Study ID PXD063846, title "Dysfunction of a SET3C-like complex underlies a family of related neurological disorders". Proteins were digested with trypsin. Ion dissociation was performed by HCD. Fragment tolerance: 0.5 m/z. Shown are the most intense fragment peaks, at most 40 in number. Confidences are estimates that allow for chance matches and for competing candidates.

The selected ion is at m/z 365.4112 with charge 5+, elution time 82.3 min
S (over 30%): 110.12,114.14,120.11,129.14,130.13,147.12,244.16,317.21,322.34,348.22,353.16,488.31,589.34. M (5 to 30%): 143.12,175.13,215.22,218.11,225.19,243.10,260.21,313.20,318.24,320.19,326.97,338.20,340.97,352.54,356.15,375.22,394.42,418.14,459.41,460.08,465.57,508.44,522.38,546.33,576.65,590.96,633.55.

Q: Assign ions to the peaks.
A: 110.12 (H immonium), 129.14 (y1-H2O), 147.12 (y1), 244.16 (b2), 260.21 (y2), 317.21 (y3), 322.34 (y6++), 340.97 (b6++), 356.15 (b3-NH3), 394.42 (b10+++), 459.41 (y8++), 465.57 (b12+++), 522.38 (b9++), 590.96 (b10++)

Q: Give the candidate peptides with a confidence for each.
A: KDEIGHILHHVNIGLK, near certain

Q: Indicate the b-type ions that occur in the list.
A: b2, b6, b9, b10 and b12.

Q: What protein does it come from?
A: Activating signal cointegrator 1 complex subunit 3 (Ascc3, E9PZJ8), residues 1157 to 1172.